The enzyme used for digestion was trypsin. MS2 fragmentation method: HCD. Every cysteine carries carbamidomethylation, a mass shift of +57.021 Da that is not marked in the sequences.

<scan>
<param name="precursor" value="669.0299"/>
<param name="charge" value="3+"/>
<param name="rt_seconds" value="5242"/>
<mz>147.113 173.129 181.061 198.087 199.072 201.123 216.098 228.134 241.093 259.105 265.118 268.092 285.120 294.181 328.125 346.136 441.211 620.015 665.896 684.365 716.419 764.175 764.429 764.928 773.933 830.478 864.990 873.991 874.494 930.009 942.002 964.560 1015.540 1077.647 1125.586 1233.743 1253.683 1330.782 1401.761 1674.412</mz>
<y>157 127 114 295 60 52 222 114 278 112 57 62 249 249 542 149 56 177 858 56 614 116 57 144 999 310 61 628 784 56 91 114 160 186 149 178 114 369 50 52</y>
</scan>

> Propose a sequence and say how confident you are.
[Carbamyl]-SQSIDTPGVISRVSQLFK (confidence 99%)

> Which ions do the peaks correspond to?
147.113 y1; 173.129 internal-SI-28; 198.087 internal-QS-18; 201.123 internal-SI; 216.098 internal-QS; 241.093 b2-18; 259.105 b2; 294.181 y2; 328.125 b3-18; 346.136 b3; 441.211 b4-18; 665.896 y12^2; 716.419 y13^2; 764.928 y14-18^2; 773.933 y14^2; 830.478 y15^2; 864.990 y16-18^2; 873.991 y16^2; 874.494 y16^2 iso1; 964.560 y8; 1077.647 y9; 1233.743 y11; 1330.782 y12